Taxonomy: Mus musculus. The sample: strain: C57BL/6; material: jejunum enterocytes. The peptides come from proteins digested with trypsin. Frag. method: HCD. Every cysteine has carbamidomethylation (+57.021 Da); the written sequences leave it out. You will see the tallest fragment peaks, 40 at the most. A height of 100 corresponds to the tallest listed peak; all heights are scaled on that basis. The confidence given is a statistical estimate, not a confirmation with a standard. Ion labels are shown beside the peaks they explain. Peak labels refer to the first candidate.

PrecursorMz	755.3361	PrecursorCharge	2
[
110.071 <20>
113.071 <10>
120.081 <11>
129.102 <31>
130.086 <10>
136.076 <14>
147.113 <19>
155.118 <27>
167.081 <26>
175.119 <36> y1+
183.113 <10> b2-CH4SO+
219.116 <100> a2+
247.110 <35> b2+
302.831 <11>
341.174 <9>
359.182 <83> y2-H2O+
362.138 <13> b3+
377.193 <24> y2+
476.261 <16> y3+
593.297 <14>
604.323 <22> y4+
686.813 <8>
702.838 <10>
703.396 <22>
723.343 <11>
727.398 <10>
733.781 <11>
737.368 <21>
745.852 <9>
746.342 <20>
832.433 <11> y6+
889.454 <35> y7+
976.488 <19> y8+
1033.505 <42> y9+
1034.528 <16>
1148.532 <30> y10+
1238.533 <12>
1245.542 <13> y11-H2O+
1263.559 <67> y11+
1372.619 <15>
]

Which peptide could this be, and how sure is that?
M(+15.99)VDDGSGEVQVW(+15.99)R
Reliability: 90%